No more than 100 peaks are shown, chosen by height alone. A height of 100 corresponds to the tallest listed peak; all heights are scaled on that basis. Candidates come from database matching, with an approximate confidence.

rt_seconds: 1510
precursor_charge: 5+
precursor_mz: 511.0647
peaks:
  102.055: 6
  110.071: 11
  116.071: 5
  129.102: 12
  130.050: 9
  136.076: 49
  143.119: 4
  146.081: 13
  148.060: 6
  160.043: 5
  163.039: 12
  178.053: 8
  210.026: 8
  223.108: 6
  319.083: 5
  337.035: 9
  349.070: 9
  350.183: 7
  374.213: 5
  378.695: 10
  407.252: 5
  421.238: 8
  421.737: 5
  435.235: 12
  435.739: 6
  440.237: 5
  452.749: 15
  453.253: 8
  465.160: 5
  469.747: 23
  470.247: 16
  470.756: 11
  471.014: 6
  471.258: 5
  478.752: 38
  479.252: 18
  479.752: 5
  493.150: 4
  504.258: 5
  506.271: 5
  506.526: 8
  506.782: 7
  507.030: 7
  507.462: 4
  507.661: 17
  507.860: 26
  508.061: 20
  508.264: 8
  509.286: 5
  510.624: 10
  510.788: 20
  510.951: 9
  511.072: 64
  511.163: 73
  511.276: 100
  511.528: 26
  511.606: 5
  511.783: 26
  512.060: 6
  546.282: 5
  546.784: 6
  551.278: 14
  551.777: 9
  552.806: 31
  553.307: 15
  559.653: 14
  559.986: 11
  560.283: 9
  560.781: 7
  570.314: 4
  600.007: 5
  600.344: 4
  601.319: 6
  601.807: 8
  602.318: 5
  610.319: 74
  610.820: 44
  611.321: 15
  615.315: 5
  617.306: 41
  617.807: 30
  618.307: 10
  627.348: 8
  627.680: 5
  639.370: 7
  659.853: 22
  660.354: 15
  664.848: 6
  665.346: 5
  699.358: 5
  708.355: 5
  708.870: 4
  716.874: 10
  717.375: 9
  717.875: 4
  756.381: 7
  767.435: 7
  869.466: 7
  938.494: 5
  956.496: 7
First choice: IRHYEGLSYNVDSLHQKHQRA
Conf.: 99%
Also possible: none in contention
PTMs: none
Monoisotopic mass: 2550.2840 Da
Precursor mass error: +1.2 ppm
Matched intensity: 55%
Backbone bonds with an ion: 15 of 20
Taxon: Homo sapiens
Measured neutral mass: 2550.287 Da
Order not fixed by the main ion series: I1-H3, K17-H18, Q19-A21
Peak identities: imm(E) = 102.055, imm(H) = 110.071, imm(Y) = 136.076, b5^2+ = 350.183, y3 = 374.213, b6^2+ = 378.695, b3 = 407.252, b7^2+ = 435.235, b7^2+ M+1 = 435.739, y11^3+ = 440.237, y7^2+ = 452.749, y7^2+ M+1 = 453.253, b8-H2O^2+ = 469.747, b8-H2O^2+ M+1 = 470.247, b8^2+ = 478.752, b8^2+ M+1 = 479.252, b8^2+ M+2 = 479.752, precursor-H2O^5+ = 507.462, precursor-NH3^5+ = 507.661, precursor-NH3^5+ M+1 = 507.860, precursor-NH3^5+ M+2 = 508.061, precursor-NH3^5+ M+3 = 508.264, y8^2+ = 509.286, b9-H2O^2+ = 551.278, b9-H2O^2+ M+1 = 551.777, y9^2+ = 552.806, y9^2+ M+1 = 553.307, b9^2+ = 560.283, b9^2+ M+1 = 560.781, b4 = 570.314, y10-H2O^2+ = 601.319, y10-NH3^2+ = 601.807, y10^2+ = 610.319, y10^2+ M+1 = 610.820, y10^2+ M+2 = 611.321, b10^2+ = 617.306, b10^2+ M+1 = 617.807, b10^2+ M+2 = 618.307, y5 = 639.370, y11^2+ = 659.853, y11^2+ M+1 = 660.354, b5 = 699.358, y12-NH3^2+ = 708.355, y12^2+ = 716.874, y12^2+ M+1 = 717.375, y12^2+ M+2 = 717.875, b6 = 756.381, y6 = 767.435, b7 = 869.466, b8-H2O = 938.494, b8 = 956.496

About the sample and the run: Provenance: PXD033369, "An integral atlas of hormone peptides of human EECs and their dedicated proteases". Species: Homo sapiens. The sample: genotype: CPE knockout. Peptides analyzed as is, no protease digest. What were the spectra measured on? Orbitrap Exploris 480.